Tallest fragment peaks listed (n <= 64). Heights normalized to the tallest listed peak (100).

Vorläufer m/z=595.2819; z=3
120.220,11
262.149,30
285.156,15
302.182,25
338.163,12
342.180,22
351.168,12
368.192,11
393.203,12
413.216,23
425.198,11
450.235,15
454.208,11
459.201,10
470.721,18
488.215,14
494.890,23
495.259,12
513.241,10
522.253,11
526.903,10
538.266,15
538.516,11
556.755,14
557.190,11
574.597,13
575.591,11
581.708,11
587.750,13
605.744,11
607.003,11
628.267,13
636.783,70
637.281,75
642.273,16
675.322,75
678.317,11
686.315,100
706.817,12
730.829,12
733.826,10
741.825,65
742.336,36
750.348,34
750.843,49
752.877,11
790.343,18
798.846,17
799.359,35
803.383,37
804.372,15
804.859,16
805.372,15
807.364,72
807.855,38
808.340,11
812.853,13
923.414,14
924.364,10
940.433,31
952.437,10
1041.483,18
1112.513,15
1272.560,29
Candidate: [+57.0215]-LNQVC[+57.0215]ATHQHFESR (confidence 75%) or other (confidence 25%)
Fragment annotation: 262.149 -> y2 | 285.156 -> b2 | 338.163 -> y5++ | 342.180 -> int NQV | 413.216 -> b3 | 459.201 -> int QVC[+57.0215]A | 470.721 -> y7++ | 495.259 -> b4-NH3 | 538.266 -> y4 | 556.755 -> y9++ | 628.267 -> y10-NH3++ | 636.783 -> y10++ | 637.281 -> y10++ isotope | 675.322 -> y5 | 686.315 -> y11++ | 741.825 -> y12-NH3++ | 750.348 -> y12++ | 750.843 -> y12++ isotope | 798.846 -> y13-NH3++ | 803.383 -> y6 | 805.372 -> b13++ | 807.364 -> y13++ | 923.414 -> y7-NH3 | 940.433 -> y7 | 1041.483 -> y8 | 1112.513 -> y9 | 1272.560 -> y10

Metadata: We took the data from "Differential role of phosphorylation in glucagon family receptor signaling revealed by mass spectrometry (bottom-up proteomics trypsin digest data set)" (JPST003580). Species sampled: Homo sapiens. Sample conditions: strain: FreeStyle 293-F; material: cells; treatment: vehicle (DMSO); time: 10 min. The protease here was trypsin.